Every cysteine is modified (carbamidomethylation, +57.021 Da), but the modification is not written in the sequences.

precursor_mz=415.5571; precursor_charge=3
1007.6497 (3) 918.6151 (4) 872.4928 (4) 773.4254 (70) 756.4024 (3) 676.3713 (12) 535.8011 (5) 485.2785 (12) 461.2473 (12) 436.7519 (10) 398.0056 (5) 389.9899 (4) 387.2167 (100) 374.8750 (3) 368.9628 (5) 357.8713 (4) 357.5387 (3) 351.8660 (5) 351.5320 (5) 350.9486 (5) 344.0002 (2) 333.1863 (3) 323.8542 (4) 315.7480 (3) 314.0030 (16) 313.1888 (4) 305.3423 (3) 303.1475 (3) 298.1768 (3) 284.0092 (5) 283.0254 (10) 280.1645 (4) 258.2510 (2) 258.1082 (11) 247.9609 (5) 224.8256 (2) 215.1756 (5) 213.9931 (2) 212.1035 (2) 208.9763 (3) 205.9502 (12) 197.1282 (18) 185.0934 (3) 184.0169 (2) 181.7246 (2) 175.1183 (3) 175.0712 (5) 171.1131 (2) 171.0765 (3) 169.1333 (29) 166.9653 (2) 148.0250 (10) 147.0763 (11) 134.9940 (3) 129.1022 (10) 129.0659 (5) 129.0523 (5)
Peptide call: SSTPVPSKQSAR
Chance of being right: 99%
Calculated mass: 1243.6521 Da
Precursor error: -2.1 ppm
Backbone bonds with an ion: 8 of 11
Protein match: Protein ECT2 (ECT2, Q9H8V3)
Precursor neutral mass: 1243.649 Da
Order not fixed by the main ion series: S7-K8, S10-A11
Assigned peaks: 147.08 a2 | 169.13 int. PV-CO | 175.07 b2 | 175.12 y1 | 185.09 int. PS | 197.13 int. PV | 258.11 b3-H2O | 280.16 int. TPV-H2O | 298.18 int. TPV | 313.19 int. PSK | 323.85 y9^3+ | 333.19 y3 | 357.54 y10^3+ | 387.22 y7^2+ | 436.75 y8^2+ | 461.25 y4 | 485.28 y9^2+ | 535.80 y10^2+ | 676.37 y6 | 756.40 y7-NH3 | 773.43 y7 | 872.49 y8

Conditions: The sample material stems from Homo sapiens. Digestion: trypsin. Fragmentation = HCD.